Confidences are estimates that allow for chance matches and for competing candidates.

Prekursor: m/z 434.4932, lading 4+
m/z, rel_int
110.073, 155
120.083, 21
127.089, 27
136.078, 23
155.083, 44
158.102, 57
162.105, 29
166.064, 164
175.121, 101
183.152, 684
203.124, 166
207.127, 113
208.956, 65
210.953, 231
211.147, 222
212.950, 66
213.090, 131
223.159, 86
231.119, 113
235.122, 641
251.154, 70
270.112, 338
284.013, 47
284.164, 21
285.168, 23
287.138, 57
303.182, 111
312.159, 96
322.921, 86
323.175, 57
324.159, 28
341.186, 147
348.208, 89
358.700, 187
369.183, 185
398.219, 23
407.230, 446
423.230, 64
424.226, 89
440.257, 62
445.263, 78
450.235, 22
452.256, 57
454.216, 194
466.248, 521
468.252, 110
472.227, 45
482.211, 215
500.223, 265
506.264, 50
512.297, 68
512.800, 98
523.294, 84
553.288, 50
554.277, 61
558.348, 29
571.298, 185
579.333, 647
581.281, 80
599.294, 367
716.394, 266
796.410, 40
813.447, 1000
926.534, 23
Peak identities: 110.073 (imm(H)), 127.089 (internal GP-CO), 136.078 (imm(Y)), 155.083 (internal GP), 175.121 (y1), 183.152 (internal IP-CO), 203.124 (a2), 207.127 (internal PH-CO), 211.147 (internal IP), 213.090 (internal PD), 223.159 (internal HI-CO), 231.119 (b2), 235.122 (internal PH), 251.154 (internal HI), 270.112 (internal GPD), 303.182 (y3), 312.159 (internal PDV), 348.208 (internal LPH), 358.700 (y6^2+), 369.183 (internal VGPD), 407.230 (y7^2+), 445.263 (internal PLPH), 466.248 (y4), 472.227 (a5), 482.211 (b5-H2O), 500.223 (b5), 512.297 (y9^2+), 558.348 (internal PLPHI), 571.298 (a6), 579.333 (y5), 581.281 (b6-H2O), 599.294 (b6), 716.394 (y6), 813.447 (y7), 926.534 (y8)
Ranked matches:
- MVGPDVIPLPHIYGAR [almost certain, 99%]
Modified residues: none; Formula: C80H127N21O20S; Error: +8.6 ppm; Backbone bonds with an ion: 11 of 15; Protein: Endosomal transmembrane epsin interactor 1 (ENTREP1, Q15884); Position in protein: 166-181; Taxon: Homo sapiens

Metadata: Species: Homo sapiens. Proteins were cut into peptides with trypsin. Fragmentation used: HCD.